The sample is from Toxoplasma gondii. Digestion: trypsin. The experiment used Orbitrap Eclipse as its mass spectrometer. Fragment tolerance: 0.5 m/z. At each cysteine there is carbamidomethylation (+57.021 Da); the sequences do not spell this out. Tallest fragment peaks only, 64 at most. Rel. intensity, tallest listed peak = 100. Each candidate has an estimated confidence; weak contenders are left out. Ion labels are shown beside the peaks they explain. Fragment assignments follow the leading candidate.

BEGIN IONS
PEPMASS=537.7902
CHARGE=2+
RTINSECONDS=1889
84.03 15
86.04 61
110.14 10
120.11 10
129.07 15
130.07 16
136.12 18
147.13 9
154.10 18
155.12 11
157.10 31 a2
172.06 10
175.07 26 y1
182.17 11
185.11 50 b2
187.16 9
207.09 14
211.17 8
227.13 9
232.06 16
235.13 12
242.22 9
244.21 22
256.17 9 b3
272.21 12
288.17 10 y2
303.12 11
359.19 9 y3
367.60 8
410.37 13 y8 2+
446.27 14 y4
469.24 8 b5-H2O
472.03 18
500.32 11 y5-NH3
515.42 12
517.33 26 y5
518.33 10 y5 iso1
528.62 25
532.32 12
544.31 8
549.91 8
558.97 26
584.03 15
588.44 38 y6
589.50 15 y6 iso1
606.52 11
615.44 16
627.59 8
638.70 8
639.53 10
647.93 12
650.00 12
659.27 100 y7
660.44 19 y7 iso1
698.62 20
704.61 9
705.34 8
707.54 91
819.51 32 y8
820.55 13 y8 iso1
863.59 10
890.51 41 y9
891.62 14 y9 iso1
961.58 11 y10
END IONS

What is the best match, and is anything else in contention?
* LAACAAASALR, 99%